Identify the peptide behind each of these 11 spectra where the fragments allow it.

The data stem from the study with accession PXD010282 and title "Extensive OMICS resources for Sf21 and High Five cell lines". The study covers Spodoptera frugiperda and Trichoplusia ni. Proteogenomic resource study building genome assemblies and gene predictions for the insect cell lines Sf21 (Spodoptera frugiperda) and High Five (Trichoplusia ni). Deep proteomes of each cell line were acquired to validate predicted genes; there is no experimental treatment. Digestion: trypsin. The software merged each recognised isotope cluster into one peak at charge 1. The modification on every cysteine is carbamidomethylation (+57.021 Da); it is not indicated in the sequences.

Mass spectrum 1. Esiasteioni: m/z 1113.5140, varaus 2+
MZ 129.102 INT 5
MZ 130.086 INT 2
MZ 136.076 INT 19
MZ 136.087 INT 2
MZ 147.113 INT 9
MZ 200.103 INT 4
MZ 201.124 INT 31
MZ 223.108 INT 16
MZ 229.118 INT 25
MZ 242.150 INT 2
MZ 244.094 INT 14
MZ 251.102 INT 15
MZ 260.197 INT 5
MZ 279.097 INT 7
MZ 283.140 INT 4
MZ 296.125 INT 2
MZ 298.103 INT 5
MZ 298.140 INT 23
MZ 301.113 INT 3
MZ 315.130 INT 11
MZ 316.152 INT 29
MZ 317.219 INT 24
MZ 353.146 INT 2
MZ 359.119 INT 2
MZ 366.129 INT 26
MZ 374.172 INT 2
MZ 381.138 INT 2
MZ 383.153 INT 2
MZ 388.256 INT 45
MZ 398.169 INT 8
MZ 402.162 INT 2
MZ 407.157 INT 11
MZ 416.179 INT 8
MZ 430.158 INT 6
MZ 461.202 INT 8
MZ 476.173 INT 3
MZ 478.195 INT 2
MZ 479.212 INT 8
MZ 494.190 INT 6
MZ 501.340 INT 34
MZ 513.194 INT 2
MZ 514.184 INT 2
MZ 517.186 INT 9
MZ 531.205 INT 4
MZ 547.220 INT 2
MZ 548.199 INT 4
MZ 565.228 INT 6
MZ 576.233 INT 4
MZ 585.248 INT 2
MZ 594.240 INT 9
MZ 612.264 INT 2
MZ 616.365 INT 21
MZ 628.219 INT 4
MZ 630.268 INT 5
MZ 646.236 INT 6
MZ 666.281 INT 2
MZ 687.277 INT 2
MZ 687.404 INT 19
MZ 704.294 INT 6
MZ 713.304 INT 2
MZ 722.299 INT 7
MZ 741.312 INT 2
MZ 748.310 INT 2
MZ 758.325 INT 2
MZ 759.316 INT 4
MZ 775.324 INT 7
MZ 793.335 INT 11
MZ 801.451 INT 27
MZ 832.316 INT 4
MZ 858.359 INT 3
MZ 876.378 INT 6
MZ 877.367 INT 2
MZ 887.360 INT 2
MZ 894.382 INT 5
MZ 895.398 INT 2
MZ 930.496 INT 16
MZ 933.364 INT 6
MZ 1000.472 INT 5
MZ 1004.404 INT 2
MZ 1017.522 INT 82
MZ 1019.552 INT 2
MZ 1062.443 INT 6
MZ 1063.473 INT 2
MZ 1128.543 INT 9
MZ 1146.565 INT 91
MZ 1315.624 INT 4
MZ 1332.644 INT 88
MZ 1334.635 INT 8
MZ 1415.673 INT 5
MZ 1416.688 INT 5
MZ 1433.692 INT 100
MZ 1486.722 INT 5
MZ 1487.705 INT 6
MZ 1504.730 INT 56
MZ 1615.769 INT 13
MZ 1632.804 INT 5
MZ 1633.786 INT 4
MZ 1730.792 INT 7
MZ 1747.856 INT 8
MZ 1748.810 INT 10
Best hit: DLSYDQATWESENADIAGLK (firm, 99%)
Modified residues: none; Molecular formula: C96H144N24O37; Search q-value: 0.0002
Ion assignments:
m/z 1433.692: y13
m/z 1146.565: y11
m/z 1332.644: y12
m/z 1017.522: y10
m/z 1504.730: y14
m/z 388.256: y4
m/z 501.340: y5
m/z 201.124: a2
m/z 316.152: b3
m/z 801.451: y8
m/z 366.129: internal-SYD
m/z 229.118: b2
m/z 317.219: y3
m/z 298.140: b3-18
m/z 616.365: y6
m/z 136.076: imm Y
m/z 687.404: y7
m/z 930.496: y9
m/z 223.108: internal-SY-28
m/z 251.102: internal-SY
m/z 244.094: internal-DQ
m/z 1615.769: y15-17
m/z 315.130: internal-DQA
m/z 793.335: b7
m/z 407.157: internal-YDQ
m/z 147.113: y1
m/z 594.240: b5
m/z 479.212: b4
m/z 461.202: b4-18
m/z 416.179: internal-DQAT
m/z 279.097: internal-YD
m/z 722.299: b6
m/z 775.324: b7-18
m/z 1730.792: y16-17
m/z 430.158: internal-ENAD
m/z 494.190: internal-SYDQ
m/z 704.294: b6-18
m/z 1487.705: y14-17
m/z 876.378: b8-18
m/z 1416.688: y13-18+i
m/z 1486.722: y14-18
m/z 894.382: b8
m/z 1415.673: y13-18
m/z 129.102: y1-18
m/z 260.197: y2
m/z 576.233: b5-18
m/z 200.103: internal-QA
m/z 1315.624: y12-17
m/z 301.113: internal-NAD
m/z 130.086: y1-17
m/z 478.195: internal-YDQA
m/z 402.162: internal-SENA
m/z 877.367: b8-17
m/z 242.150: internal-IAG

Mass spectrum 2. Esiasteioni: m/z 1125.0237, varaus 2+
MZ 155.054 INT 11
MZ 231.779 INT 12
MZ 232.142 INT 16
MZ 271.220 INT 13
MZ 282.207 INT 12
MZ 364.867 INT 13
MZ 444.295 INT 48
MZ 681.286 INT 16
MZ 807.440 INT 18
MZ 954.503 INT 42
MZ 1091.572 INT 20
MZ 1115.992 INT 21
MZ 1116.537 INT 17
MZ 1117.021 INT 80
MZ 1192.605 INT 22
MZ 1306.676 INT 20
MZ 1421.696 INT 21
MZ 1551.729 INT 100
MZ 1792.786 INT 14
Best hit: QGPSDNVMNNTHFTFDLVGR (good, 90%)
Modified residues: none; Molecular formula: C96H145N29O32S; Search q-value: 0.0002
Ion assignments:
m/z 1551.729: y13
m/z 444.295: y4
m/z 954.503: y8
m/z 1192.605: y10
m/z 1306.676: y11
m/z 1091.572: y9
m/z 807.440: y7
m/z 232.142: y2
m/z 681.286: b7-17

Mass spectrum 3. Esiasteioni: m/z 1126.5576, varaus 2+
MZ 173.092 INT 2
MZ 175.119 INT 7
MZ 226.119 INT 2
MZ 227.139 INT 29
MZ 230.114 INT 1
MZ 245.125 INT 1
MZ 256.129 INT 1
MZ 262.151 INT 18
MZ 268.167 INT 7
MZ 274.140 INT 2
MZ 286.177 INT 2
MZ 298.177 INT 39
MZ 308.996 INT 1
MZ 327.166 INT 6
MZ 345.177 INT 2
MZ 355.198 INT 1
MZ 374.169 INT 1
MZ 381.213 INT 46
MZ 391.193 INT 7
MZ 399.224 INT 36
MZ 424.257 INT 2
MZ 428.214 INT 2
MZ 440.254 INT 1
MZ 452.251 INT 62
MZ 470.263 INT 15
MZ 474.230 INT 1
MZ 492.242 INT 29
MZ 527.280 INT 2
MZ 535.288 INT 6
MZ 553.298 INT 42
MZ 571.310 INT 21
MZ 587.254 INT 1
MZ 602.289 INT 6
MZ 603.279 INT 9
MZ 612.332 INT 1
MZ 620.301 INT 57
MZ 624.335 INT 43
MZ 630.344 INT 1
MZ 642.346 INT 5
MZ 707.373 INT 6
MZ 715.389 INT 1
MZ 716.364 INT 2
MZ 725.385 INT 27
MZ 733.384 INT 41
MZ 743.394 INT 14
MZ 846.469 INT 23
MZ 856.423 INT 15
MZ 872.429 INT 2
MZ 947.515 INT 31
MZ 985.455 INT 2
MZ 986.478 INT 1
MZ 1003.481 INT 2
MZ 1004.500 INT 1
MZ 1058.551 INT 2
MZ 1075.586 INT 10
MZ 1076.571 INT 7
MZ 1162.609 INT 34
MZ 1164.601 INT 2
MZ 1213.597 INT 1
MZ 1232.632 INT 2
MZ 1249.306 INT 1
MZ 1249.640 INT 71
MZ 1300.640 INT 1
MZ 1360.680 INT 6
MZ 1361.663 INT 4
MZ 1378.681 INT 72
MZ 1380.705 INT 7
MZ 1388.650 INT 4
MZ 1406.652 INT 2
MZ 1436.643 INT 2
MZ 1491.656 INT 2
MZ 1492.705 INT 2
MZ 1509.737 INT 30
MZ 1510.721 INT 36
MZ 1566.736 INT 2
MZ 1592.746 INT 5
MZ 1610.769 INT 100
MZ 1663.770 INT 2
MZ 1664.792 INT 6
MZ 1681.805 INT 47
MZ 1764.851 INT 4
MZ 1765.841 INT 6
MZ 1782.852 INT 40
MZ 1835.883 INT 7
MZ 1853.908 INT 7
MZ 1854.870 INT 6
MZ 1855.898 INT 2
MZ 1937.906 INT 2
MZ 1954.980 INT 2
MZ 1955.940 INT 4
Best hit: [Acetyl]-ALATATATMESSQTLIQTESR (firm, 99%)
Modified residues: acetylation on the N-terminus; Molecular formula: C92H158N26O37S; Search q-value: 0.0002
Ion assignments:
m/z 1610.769: y14
m/z 1378.681: y12
m/z 1249.640: y11
m/z 452.251: b5-18
m/z 620.301: y5
m/z 1681.805: y15
m/z 381.213: b4-18
m/z 624.335: b7-18
m/z 553.298: b6-18
m/z 733.384: y6
m/z 1782.852: y16
m/z 298.177: b3
m/z 399.224: b4
m/z 1162.609: y10
m/z 947.515: y8
m/z 1509.737: y13
m/z 492.242: y4
m/z 227.139: b2
m/z 725.385: b8-18
m/z 846.469: y7
m/z 571.310: b6
m/z 262.151: y2
m/z 856.423: b9-18
m/z 470.263: b5
m/z 743.394: b8
m/z 1075.586: y9
m/z 603.279: y5-17
m/z 1853.908: y17
m/z 1835.883: y17-18
m/z 391.193: y3
m/z 268.167: internal-LAT-18
m/z 175.119: y1
m/z 1360.680: y12-18
m/z 1765.841: y16-17
m/z 1664.792: y15-17
m/z 602.289: y5-18
m/z 642.346: b7
m/z 1592.746: y14-18
m/z 1764.851: y16-18
m/z 1361.663: y12-17
m/z 1388.650: b14-18
m/z 173.092: internal-AT
m/z 286.177: internal-LAT
m/z 1492.705: y13-17
m/z 1058.551: y9-17
m/z 1003.481: b10
m/z 274.140: internal-TAT
m/z 345.177: internal-ATAT
m/z 716.364: y6-17
m/z 1406.652: b14
m/z 1937.906: y18-17
m/z 256.129: internal-TAT-18
m/z 374.169: y3-17
m/z 474.230: y4-18
m/z 245.125: y2-17
m/z 230.114: internal-QT

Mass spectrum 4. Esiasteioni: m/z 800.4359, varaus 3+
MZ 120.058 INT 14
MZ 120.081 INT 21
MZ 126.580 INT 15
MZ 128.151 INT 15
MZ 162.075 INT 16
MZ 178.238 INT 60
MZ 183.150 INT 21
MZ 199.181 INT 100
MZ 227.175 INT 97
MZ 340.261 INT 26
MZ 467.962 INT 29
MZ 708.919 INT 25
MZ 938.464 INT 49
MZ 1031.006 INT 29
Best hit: LLLLANIDGLDRDLTVGQM[Oxidation]QGK (tentative, 60%) or another sequence or form (tentative, 40%)
Ion assignments:
m/z 199.181: a2
m/z 227.175: b2
m/z 938.464: y17^2
m/z 340.261: b3

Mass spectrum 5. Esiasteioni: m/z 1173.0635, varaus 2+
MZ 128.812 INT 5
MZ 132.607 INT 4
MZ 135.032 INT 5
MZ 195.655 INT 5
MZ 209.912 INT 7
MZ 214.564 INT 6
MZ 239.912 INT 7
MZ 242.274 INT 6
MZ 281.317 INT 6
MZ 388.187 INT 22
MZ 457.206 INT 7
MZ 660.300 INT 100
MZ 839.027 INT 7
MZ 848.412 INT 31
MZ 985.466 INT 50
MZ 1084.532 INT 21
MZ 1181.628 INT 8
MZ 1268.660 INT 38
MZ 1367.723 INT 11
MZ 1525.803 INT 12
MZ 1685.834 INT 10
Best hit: [Gln->pyro-Glu]-QYISNACGTVALVHSVANNTDK (good, 90%)
Modified residues: cyclisation to pyroglutamate on the N-terminus; Molecular formula: C99H157N29O35S; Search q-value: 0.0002
Ion assignments:
m/z 660.300: b6
m/z 985.466: y9
m/z 1268.660: y12
m/z 848.412: y8
m/z 388.187: b3
m/z 1084.532: y10
m/z 1525.803: y15
m/z 1367.723: y13
m/z 1685.834: y16
m/z 457.206: b4-18

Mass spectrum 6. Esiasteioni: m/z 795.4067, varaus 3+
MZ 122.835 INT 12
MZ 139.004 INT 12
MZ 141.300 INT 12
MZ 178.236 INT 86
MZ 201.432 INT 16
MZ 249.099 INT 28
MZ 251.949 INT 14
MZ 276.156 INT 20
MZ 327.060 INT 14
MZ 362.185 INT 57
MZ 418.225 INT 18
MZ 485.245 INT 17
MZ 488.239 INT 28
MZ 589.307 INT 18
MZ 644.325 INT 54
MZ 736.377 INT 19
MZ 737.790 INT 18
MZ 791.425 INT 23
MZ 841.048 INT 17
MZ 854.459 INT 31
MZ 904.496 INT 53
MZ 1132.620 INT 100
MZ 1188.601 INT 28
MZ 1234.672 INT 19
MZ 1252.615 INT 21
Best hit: FNRYPLIIDPSGQATEFIM[Oxidation]R (tentative, 60%) or another sequence or form (tentative, 40%)
Ion assignments:
m/z 1132.620: b9
m/z 904.496: b7
m/z 1188.601: y11-64
m/z 791.425: b6
m/z 1252.615: y11
m/z 418.225: b3

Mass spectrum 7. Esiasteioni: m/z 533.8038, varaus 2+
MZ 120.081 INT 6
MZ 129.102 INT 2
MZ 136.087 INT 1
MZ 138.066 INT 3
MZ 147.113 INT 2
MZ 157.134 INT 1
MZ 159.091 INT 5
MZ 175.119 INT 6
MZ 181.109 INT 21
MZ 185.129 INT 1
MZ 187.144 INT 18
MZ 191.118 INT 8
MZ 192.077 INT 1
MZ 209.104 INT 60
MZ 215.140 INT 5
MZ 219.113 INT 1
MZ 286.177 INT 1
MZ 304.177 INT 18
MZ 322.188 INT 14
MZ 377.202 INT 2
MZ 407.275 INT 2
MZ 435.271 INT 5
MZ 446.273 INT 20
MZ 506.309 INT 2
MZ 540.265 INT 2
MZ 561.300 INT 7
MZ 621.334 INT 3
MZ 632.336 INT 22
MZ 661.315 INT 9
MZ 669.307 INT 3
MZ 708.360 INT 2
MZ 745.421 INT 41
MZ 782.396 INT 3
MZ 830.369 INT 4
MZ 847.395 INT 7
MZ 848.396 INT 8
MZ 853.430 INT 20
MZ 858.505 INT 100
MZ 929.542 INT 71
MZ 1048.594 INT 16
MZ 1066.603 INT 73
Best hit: HALLADSLAR (firm, 99%)
Modified residues: none; Molecular formula: C46H79N15O14; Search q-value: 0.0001
Ion assignments:
m/z 858.505: y8
m/z 1066.603: precursor
m/z 929.542: y9
m/z 209.104: b2
m/z 745.421: y7
m/z 632.336: y6
m/z 181.109: a2
m/z 446.273: y4
m/z 304.177: b3-18
m/z 322.188: b3
m/z 561.300: y5
m/z 175.119: y1
m/z 435.271: b4
m/z 621.334: b6
m/z 407.275: a4
m/z 506.309: b5
m/z 185.129: internal-AL
m/z 157.134: internal-AL-28

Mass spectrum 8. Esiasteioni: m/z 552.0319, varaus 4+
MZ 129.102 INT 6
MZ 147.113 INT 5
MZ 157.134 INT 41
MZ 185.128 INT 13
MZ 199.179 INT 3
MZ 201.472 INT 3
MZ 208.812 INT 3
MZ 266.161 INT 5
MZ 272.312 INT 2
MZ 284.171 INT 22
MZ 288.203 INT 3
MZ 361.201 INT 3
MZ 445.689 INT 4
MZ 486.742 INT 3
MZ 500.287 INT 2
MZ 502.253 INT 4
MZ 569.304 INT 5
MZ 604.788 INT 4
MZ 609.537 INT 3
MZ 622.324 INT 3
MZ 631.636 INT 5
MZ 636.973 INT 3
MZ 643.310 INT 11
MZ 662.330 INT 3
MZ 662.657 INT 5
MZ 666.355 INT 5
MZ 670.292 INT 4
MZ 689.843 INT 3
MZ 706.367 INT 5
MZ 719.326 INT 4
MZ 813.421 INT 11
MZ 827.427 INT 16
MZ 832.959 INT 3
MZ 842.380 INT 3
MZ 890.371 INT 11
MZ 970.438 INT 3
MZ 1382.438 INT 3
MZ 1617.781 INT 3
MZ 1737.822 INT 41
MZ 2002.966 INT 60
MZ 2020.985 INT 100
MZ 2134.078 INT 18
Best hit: ALLREEDAQQTHFGPLDHK (good, 90%)
Modified residues: none; Molecular formula: C96H149N29O31; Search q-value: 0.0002
Ion assignments:
m/z 2020.985: y17
m/z 2002.966: y17-18
m/z 157.134: a2
m/z 284.171: y2
m/z 2134.078: y18
m/z 827.427: b7
m/z 185.128: b2
m/z 813.421: y7
m/z 129.102: y1-18
m/z 666.355: y6
m/z 147.113: y1
m/z 266.161: y2-18
m/z 689.843: y12^2

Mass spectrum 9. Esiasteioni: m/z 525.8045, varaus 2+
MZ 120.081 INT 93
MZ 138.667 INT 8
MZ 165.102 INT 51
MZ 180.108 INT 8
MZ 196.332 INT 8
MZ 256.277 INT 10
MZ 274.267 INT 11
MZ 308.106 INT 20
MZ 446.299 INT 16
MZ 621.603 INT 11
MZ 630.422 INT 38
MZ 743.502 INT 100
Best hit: FCLALLSVK (good, 90%)
Modified residues: only the fixed ones; Molecular formula: C49H83N11O12S; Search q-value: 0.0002
Ion assignments:
m/z 743.502: y7
m/z 120.081: imm F
m/z 630.422: y6
m/z 308.106: b2
m/z 446.299: y4

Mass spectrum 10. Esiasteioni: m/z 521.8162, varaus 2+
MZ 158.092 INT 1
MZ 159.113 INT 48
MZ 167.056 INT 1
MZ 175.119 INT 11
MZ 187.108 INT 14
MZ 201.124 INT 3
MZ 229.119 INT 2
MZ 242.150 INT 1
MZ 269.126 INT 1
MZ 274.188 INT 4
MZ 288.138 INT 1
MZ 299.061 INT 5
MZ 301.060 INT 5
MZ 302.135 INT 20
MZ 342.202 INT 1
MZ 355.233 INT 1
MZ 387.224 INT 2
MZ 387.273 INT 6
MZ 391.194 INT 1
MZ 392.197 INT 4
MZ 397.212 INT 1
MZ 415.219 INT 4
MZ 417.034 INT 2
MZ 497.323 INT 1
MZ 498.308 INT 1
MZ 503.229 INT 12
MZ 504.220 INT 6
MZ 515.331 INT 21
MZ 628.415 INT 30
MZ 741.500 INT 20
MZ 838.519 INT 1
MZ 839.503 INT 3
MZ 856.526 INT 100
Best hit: SVDLLQLVR (firm, 99%)
Modified residues: none; Molecular formula: C46H83N13O14; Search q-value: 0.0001
Ion assignments:
m/z 856.526: y7
m/z 159.113: a2
m/z 628.415: y5
m/z 515.331: y4
m/z 302.135: b3
m/z 741.500: y6
m/z 187.108: b2
m/z 175.119: y1
m/z 387.273: y3
m/z 415.219: b4
m/z 274.188: y2
m/z 201.124: internal-DL-28
m/z 839.503: y7-17
m/z 229.119: internal-DL
m/z 387.224: a4
m/z 158.092: y1-17
m/z 397.212: b4-18
m/z 498.308: y4-17
m/z 242.150: internal-LQ
m/z 838.519: y7-18
m/z 342.202: internal-DLL
m/z 355.233: internal-LLQ
m/z 497.323: y4-18

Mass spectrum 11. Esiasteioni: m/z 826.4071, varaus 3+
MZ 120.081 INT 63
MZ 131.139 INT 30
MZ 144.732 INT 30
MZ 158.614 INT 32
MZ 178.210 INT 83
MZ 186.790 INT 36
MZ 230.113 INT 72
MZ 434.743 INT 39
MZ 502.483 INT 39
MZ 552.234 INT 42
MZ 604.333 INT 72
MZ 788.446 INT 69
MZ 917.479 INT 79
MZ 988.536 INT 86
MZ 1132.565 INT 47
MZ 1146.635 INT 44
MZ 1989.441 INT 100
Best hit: TQPTEGCLSTLETAAEALSQLEK (tentative, 60%) or another sequence or form (tentative, 40%)
Ion assignments:
m/z 988.536: y9
m/z 917.479: y8
m/z 230.113: b2
m/z 604.333: y5
m/z 788.446: y7